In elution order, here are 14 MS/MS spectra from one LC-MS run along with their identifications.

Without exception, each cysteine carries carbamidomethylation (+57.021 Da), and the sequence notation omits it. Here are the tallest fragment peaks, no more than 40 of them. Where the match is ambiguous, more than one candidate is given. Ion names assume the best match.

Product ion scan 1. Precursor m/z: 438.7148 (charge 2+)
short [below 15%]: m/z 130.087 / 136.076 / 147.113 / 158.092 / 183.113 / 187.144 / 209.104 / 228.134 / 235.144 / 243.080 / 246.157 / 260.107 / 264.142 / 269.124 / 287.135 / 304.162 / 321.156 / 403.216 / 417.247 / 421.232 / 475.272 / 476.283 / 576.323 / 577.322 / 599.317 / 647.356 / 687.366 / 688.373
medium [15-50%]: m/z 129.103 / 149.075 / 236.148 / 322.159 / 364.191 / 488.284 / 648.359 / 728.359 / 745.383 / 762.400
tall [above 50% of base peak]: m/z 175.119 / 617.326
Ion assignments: 175.12: y1 +R; 304.16: y2 +E; 417.25: y3 +I; 488.28: y4 +A; 617.33: y5 +E; 745.38: y6 +Q; 260.11: b2 +MQ; 158.09: y1-NH3; 287.14: y2-NH3; 599.32: y5-H2O; 728.36: y6-NH3; 364.19: y6-H2O(2+); 243.08: b2-NH3
Candidates:
* MQEAIER | secure
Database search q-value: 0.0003; Stretches of unproven order: none

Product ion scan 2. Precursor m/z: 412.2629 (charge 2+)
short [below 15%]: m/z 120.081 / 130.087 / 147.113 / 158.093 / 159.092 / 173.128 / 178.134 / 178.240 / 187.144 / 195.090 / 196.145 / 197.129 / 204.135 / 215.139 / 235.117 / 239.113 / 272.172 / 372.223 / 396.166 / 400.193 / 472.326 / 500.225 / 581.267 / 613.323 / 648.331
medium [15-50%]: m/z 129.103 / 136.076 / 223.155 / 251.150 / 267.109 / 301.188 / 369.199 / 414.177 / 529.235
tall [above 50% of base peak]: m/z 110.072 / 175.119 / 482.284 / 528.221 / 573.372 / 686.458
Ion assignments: 175.12: y1 +R; 472.33: y4 +LIA; 573.37: y5 +T; 686.46: y6 +L; 251.15: b2 +HL; 158.09: y1-NH3; 223.16: a2; 110.07: imm(H)
Candidates:
* HLTLIAR | secure
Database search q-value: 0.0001; Stretches of unproven order: L4-A6
Further peaks fit a co-eluting peptide: HEFNPMLGHR/3 at m/z 413.20, with 267.11: b2; 369.20: y3; 414.18: b3; 482.28: y4; 528.22: b4; 613.32: y5

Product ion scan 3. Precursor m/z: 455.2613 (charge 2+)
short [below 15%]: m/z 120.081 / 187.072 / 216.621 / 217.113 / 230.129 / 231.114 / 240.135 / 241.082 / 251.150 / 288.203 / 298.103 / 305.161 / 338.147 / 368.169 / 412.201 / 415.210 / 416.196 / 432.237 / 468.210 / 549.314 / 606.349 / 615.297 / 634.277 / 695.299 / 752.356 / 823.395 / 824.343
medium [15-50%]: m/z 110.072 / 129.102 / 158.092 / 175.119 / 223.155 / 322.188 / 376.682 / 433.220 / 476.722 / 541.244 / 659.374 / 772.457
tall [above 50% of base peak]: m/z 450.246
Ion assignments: 175.12: y1 +R; 288.20: y2 +L; 659.37: y5 +LEE; 772.46: y6 +I; 251.15: b2 +HI; 158.09: y1-NH3; 223.16: a2; 110.07: imm(H)
Candidates:
* HILEELR | secure
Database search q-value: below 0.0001; Stretches of unproven order: L3-E5

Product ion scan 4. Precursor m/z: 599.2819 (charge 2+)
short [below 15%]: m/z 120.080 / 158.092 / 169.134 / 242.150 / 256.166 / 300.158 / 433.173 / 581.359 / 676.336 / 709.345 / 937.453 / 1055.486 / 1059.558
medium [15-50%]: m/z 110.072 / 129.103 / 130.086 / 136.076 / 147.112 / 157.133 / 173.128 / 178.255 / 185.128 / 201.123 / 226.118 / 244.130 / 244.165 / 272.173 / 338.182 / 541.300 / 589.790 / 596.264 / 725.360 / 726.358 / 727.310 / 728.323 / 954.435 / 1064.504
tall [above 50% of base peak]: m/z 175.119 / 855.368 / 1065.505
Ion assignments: 175.12: y1 +R; 338.18: y2 +Y; 596.26: y4 +EE; 727.31: y5 +M; 855.37: y6 +Q; 954.44: y7 +V; 1055.49: y8 +T; 244.13: b3 +AAT; 158.09: y1-NH3; 226.12: b3-H2O; 136.08: imm(Y)
Candidates:
* AATVQMEEYR | secure
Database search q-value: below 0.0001; Stretches of unproven order: none

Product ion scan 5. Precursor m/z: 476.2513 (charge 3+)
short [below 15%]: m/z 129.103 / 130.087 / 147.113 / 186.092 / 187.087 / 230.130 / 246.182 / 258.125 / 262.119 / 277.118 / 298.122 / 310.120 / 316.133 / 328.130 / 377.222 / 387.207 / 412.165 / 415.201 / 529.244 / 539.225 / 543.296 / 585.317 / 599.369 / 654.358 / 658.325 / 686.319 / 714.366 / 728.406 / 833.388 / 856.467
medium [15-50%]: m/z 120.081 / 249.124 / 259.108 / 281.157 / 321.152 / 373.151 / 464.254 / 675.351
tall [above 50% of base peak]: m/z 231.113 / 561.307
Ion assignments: 599.37: y5; 728.41: y6 +E; 856.47: y7 +Q; 585.32: y10(2+) +EAL; 258.13: b2 +AW; 230.13: a2
Candidates:
* AWEALQEAQKPR | probable
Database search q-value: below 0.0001; Stretches of unproven order: A1-W2, E3-L5, A8-R12
Further peaks fit a co-eluting peptide: EFNPSMVK/2 at m/z 476.23, with 147.11: y1; 246.18: y2; 277.12: b2; 377.22: y3; 464.25: y4; 561.31: y5; 675.35: y6

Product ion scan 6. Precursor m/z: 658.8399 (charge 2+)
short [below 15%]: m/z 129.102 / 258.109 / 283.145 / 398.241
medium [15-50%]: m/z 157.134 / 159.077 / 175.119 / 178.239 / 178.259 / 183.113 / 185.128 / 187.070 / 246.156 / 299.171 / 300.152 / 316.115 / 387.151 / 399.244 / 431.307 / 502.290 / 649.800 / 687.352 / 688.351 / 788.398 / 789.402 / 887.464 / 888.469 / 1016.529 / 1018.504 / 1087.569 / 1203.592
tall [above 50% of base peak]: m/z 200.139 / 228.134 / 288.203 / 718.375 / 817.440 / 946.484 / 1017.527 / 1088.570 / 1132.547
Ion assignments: 175.12: y1 +R; 288.20: y2 +L; 718.38: y6; 817.44: y7 +V; 946.48: y8 +E; 1017.53: y9 +A; 1132.55: y10 +D; 1203.59: y11 +A; 185.13: b2 +IA; 300.15: b3 +D; 157.13: a2; 159.08: internal AD-CO; 187.07: internal AD; 258.11: internal ADA; 316.12: internal DAE; 387.15: internal ADAE
Candidates:
* IADAEVSEVDLR | secure
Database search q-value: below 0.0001; Stretches of unproven order: S7-D10

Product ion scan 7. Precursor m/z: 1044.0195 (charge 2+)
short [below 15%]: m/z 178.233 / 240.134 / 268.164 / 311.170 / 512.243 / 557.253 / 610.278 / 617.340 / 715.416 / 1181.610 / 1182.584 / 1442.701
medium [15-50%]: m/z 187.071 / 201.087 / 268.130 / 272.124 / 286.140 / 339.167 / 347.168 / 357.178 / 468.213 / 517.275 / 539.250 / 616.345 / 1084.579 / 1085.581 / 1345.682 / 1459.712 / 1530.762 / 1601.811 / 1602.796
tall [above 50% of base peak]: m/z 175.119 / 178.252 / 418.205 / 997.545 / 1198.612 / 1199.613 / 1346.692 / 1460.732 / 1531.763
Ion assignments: 175.12: y1 +R; 347.17: y3 +GD; 418.21: y4 +A; 517.28: y5 +V; 616.35: y6 +V; 715.42: y7 +V; 997.55: y10 +PGQ; 1084.58: y11 +S; 1198.61: y12 +N; 1345.68: y13 +F; 1459.71: y14 +N; 1530.76: y15 +A; 1601.81: y16 +A; 187.07: b2 +EG; 286.14: b3 +V; 357.18: b4 +A; 557.25: b6 +EA; 1181.61: y12-NH3; 1442.70: y14-NH3; 268.13: b3-H2O; 339.17: b4-H2O; 468.21: b5-H2O; 539.25: b6-H2O; 610.28: b7-H2O; 201.09: internal AE; 272.12: internal AEA; 1085.58: y11 M+1; 1199.61: y12 M+1
Candidates:
* EGVAEAANFNSPGQVVVAGDR | probable
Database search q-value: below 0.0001; Stretches of unproven order: E1-G2, P12-Q14, G19-D20

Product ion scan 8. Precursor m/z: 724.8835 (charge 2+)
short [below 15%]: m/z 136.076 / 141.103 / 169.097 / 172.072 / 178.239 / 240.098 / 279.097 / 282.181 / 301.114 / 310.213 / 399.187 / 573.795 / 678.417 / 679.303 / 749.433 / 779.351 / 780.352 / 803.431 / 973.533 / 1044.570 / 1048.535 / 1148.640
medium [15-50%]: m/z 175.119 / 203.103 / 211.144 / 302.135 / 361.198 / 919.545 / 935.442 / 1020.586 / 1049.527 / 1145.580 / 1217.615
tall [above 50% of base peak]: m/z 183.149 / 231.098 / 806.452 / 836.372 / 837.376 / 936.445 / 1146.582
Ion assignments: 175.12: y1 +R; 749.43: y6; 806.45: y7 +G; 919.55: y8 +L; 1020.59: y9 +T; 1148.64: y10 +Q; 172.07: b2 +GN; 301.11: b3 +E; 136.08: imm(Y)
Candidates:
* GNEQTLGAYNLLR | probable
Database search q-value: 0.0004; Stretches of unproven order: G1-N2, A8-L12
Further peaks fit a co-eluting peptide: TEAPIVGTGMEWR/2 at m/z 723.86, with 231.10: b2; 302.14: b3; 361.20: y2; 399.19: b4; 779.35: y6; 836.37: y7; 935.44: y8; 1145.58: y10

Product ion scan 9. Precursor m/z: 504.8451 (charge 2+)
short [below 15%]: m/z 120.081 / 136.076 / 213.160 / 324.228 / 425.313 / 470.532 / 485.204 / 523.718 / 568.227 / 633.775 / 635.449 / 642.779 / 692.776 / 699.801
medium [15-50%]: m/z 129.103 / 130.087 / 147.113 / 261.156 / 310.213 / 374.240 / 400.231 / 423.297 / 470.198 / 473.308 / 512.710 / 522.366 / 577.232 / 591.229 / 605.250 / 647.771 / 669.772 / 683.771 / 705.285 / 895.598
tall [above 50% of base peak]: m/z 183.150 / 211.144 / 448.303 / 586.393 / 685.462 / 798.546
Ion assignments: 147.11: y1 +K; 261.16: y2 +N; 374.24: y3 +L; 473.31: y4 +V; 586.39: y5 +I; 685.46: y6 +V; 798.55: y7 +L; 895.60: y8 +P; 448.30: y8(2+); 211.14: b2 +LP; 324.23: b3 +L; 423.30: b4 +V; 635.45: b6 +IV; 129.10: y1-H2O; 130.09: y1-NH3; 183.15: a2; 213.16: internal LV; 310.21: internal PLV; 425.31: internal LVIV; 522.37: internal PLVIV
Candidates:
* LPLVIVLNK | secure
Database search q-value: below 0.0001; Stretches of unproven order: none

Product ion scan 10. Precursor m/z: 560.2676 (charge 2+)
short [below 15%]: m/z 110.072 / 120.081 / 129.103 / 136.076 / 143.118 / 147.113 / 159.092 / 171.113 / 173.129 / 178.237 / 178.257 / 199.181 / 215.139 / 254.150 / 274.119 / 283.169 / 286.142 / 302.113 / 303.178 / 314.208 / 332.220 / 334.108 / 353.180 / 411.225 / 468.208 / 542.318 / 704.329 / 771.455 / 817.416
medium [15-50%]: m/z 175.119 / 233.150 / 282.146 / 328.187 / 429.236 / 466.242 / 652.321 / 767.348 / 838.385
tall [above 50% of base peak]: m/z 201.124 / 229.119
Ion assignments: 175.12: y1 +R; 303.18: y2 +Q; 466.24: y3 +Y; 652.32: y4 +W; 767.35: y5 +D; 838.39: y6 +A; 282.15: b3 +[Gln->pyro-Glu]-QAV; 353.18: b4 +A; 468.21: b5 +D; 254.15: a3; 286.14: internal VAD; 136.08: imm(Y); 159.09: imm(W)
Candidates:
* [Gln->pyro-Glu]-QAVADWYQR | secure
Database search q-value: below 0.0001; Stretches of unproven order: Q1-V3

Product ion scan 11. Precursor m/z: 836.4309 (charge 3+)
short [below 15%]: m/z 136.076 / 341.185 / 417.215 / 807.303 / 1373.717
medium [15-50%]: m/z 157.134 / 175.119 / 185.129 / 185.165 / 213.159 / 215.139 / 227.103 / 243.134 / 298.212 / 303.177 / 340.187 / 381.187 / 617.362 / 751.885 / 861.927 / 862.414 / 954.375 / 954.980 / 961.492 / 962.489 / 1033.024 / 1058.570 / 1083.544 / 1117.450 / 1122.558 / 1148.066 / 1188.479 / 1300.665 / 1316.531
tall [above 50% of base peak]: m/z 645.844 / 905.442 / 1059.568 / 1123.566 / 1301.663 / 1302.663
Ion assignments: 175.12: y1 +R; 617.36: y5; 645.84: y11(2+); 751.89: y13(2+) +PD; 861.93: y15(2+) +GY; 905.44: y16(2+) +S; 954.98: y17(2+) +V; 1033.02: y19(2+) +GV; 1083.54: y20(2+) +T; 1148.07: y21(2+) +E; 213.16: b2 +LV; 185.17: a2; 136.08: imm(Y)
Candidates:
* LVETGVVSGYPDGTFRPDLEVTR | probable
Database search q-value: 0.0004; Stretches of unproven order: L1-V2, G5-V6, G9-Y10, P11-D12, G13-D18, L19-T22
Further peaks fit a co-eluting peptide: IELGAAYFGDTDEDR/2 at m/z 836.38, with 243.13: b2; 954.38: y8; 1117.45: y9; 1188.48: y10; 1316.53: y12

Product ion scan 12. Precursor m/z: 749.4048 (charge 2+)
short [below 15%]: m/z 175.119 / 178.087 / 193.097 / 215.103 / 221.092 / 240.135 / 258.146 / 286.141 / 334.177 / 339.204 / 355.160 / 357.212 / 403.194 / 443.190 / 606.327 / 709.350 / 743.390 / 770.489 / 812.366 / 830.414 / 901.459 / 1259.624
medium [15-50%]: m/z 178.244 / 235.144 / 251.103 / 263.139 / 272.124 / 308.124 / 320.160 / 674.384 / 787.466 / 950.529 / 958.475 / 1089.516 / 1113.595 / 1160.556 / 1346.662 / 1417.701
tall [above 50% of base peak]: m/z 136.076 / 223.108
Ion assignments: 175.12: y1 +R; 674.38: y6; 787.47: y7 +L; 950.53: y8 +Y; 1113.60: y9 +Y; 215.10: b2 +VD; 272.12: b3 +G; 286.14: internal DGI; 334.18: internal GIY; 136.08: imm(Y)
Candidates:
* VDGIYYLPSITTR | secure
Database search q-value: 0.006; Stretches of unproven order: V1-D2, P8-T12

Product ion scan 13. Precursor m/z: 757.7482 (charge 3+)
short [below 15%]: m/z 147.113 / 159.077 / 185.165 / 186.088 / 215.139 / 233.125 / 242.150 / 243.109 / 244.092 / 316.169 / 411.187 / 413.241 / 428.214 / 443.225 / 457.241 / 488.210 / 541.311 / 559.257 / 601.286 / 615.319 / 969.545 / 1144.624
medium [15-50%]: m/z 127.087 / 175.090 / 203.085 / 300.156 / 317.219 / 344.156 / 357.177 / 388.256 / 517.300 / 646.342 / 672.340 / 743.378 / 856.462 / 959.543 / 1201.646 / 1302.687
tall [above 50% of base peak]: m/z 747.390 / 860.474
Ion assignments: 147.11: y1 +K; 317.22: y3 +GL; 388.26: y4 +A; 517.30: y5 +E; 646.34: y6 +E; 747.39: y7 +T; 860.47: y8 +I; 959.54: y9 +V; 1144.62: y11 +GQ; 1201.65: y12 +G; 1302.69: y13 +T; 203.09: b2 +AM; 316.17: b3 +L; 559.26: b5 +QD; 672.34: b6 +I; 743.38: b7 +A; 856.46: b8 +I; 969.55: b9 +L; 175.09: a2; 159.08: internal TG; 186.09: internal GQ; 215.14: internal LT; 242.15: internal LQ; 243.11: internal GGQ; 244.09: internal QD; 300.16: internal DIA; 344.16: internal TGGQ; 357.18: internal LQD; 413.24: internal DIAI; 428.21: internal QDIA
Candidates:
* AMLQDIAILTGGQVITEEAGLK | secure
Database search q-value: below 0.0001; Stretches of unproven order: A1-M2, Q4-D5, G12-Q13, G20-L21

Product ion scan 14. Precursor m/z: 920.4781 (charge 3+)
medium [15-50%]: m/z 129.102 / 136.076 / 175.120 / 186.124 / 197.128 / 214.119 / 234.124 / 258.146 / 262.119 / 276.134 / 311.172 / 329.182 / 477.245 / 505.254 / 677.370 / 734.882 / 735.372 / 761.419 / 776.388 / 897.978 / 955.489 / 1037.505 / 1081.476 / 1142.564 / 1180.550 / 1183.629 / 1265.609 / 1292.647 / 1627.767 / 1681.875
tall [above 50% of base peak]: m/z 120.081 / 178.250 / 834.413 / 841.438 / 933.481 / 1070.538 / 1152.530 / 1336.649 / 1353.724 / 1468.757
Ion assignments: 175.12: y1 +R; 505.25: y4 +SWG; 834.41: y7 +SEI; 933.48: y8 +V; 1070.54: y9 +H; 1183.63: y10 +L; 1353.72: y12 +GL; 677.37: y12(2+); 1468.76: y13 +D; 734.88: y13(2+); 1681.88: y16 +GGV; 841.44: y16(2+); 897.98: y17(2+) +L; 955.49: y18(2+) +D; 329.18: b3 +LTN; 197.13: b2-H2O; 311.17: b3-H2O; 214.12: internal GGV; 234.12: internal NF-CO; 262.12: internal NF; 276.13: internal FGA; 120.08: imm(F)
Candidates:
* LTNFGAFVDLGGVDGLLHVSEISWGR | probable
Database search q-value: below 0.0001; Stretches of unproven order: L1-N3, F4-V8, G11-V13, G15-L16, S20-I22, S23-G25

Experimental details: Material from Moorella thermoacetica ATCC 39073 was analysed. Proteomics of the Moorella thermoacetica-CdS photosynthetic biohybrid system, aiming to clarify electron transport, CO2 fixation and energy production. Sample conditions: strain: ATCC 39073. Proteins were proteolysed with trypsin. The instrument was Orbitrap Fusion Lumos, and the fragmentation method was HCD.